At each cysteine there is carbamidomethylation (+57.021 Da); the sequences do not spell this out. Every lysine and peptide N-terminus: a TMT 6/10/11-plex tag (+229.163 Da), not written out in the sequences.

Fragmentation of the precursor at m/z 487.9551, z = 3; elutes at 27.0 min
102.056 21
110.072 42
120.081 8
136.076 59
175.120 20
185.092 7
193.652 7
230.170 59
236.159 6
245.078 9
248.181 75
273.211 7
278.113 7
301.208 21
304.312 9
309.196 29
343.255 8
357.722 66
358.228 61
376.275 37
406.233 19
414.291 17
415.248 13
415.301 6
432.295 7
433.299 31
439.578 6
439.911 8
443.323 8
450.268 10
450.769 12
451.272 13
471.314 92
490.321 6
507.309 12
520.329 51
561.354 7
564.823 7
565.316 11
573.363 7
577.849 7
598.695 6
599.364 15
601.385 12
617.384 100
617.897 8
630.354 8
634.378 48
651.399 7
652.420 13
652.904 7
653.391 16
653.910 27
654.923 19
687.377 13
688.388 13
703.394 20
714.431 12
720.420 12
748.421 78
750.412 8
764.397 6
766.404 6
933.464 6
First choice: QIYNPPSGK
Posterior probability: 99%
Monoisotopic mass: 1460.8393 Da | Precursor error: +2.8 ppm | Intensity explained: 56% | From protein: Apoptosis inhibitor 5 (Api5, B1WC49) | Protein positions: 479-487
Marked peaks: {"imm(Y)": 136.076, "PS internal": 185.092, "tag ion": 230.170, "YN internal": 278.113, "y4(2+)": 309.196, "y5(2+)": 357.722, "b1": 358.228, "y1": 376.275, "y6-17(2+)": 406.233, "y2": 433.299, "a2": 443.323, "b2": 471.314, "y3": 520.329, "y4": 617.384, "b3": 634.378, "y5": 714.431, "b4": 748.421}

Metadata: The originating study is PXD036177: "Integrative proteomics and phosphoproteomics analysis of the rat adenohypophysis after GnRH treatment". The sample was taken from Rattus norvegicus. Conditions of this sample: material: adenohypophysis; multiplexed conditions: negative control and GnRH (gonadorelin) treated. Protease for the digest: trypsin. For these measurements the instrument was Q Exactive HF and fragmentation was done by HCD.